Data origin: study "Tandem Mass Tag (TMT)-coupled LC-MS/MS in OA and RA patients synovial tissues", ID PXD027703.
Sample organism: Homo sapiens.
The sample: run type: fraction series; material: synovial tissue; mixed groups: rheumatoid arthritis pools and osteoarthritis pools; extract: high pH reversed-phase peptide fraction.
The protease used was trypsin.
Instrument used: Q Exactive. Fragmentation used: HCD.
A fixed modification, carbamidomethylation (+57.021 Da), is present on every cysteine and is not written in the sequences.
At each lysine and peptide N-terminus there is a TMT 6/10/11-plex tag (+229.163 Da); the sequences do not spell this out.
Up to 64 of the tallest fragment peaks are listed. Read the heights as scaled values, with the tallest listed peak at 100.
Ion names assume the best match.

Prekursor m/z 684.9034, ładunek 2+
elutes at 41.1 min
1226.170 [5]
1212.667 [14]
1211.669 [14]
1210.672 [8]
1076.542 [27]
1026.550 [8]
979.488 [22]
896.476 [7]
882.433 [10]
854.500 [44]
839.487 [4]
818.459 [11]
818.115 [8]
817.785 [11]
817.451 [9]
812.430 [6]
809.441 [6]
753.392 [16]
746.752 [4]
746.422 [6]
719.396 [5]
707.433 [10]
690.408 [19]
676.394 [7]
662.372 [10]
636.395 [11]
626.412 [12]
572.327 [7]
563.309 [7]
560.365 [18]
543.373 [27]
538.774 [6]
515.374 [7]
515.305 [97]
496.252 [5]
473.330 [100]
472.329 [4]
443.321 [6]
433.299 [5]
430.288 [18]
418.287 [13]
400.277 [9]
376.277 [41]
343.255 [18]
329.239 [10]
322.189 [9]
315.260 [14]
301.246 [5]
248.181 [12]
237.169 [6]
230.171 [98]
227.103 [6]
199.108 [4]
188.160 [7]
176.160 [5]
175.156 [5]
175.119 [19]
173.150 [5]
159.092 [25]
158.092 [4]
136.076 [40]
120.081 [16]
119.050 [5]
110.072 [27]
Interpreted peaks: y1 at 376.277; y2 at 473.330; y3 at 560.365; y4 at 707.433; y5 at 854.500; y7 at 1026.550; b1 at 343.255; b2 at 400.277; b3 at 515.305; b4 at 662.372; b5 at 809.441; b6 at 896.476; y4-NH3 at 690.408; a1 at 315.260; parent-NH3^2 at 676.394; immonium F at 120.081; cleaved tag at 230.171
Peptide: LGN[Deamidated]FFSPK
Confidence: 99%
Modified residues: deamidation on N3; Formula: C60[13C]8H103N11[15N]2O16; Precursor mass error: +4.9 ppm; Explained intensity: 51%; Cleavages seen: 7 of 7; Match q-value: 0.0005; Precursor neutral mass: 1367.792 Da; Residues the ladder does not order: none